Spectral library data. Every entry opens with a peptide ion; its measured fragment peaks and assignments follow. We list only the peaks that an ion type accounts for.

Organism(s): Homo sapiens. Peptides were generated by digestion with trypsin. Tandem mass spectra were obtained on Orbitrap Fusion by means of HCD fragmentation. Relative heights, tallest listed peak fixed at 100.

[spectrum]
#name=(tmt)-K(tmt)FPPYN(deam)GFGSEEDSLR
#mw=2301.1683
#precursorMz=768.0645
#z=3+
#peak_mz,I,annotation
120.081,14,immonium F
175.119,24,y1
230.170,47,cleaved tag
294.218,13,b1++
367.752,45,b2++
375.235,33,y3
416.278,20,b3++
473.203,16,int PPYN(deam)
490.263,8,y4
546.337,19,b5++
587.428,23,b1
603.851,100,b6++
632.361,13,b7++
706.500,9,a2
734.499,22,b2
762.390,14,parent-NH3+++
784.848,21,y14++
842.449,8,b11++
892.399,13,y8
964.477,14,b13++
1096.491,94,y10
1194.496,8,y11-NH3
1211.519,31,y11
1374.574,8,y12
1471.636,12,y13
1568.689,15,y14
1715.760,7,y15
Estimated confidence: very strong

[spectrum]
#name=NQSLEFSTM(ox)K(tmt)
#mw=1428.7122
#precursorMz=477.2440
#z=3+
#peak_mz,I,annotation
102.055,4,immonium E
120.081,50,immonium F
173.128,21,int SL-CO
201.123,18,int SL
226.082,19,b2-NH3
230.160,16,y2-CH4SO++
230.170,27,cleaved tag
243.109,32,b2
243.133,9,int LE
262.159,8,y2++
280.684,10,y3-CH4SO++
303.678,5,y3-H2O++
312.130,17,b3-H2O
312.683,11,y3++
330.141,10,b3
330.166,13,int SLE
376.275,100,y1
425.214,12,b4-H2O
459.313,55,y2-CH4SO
523.311,54,y2
554.258,4,b5-H2O
555.240,5,b5-NH3
560.361,27,y3-CH4SO
572.268,13,b5
624.359,21,y3
647.394,18,y4-CH4SO
711.392,11,y4
794.462,7,y5-CH4SO
Estimated confidence: very strong

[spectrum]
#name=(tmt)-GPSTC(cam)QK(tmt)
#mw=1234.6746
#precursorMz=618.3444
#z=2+
#peak_mz,I,annotation
230.170,100,cleaved tag
259.197,7,a1
287.191,38,b1
376.277,17,y1
471.275,7,b3
475.251,15,y6++
504.334,15,y2
572.322,16,b4
609.336,25,parent-H2O++
664.364,19,y3
732.356,12,b5
765.411,15,y4
832.417,6,a6
852.442,10,y5
860.413,14,b6
949.498,52,y6
Estimated confidence: very strong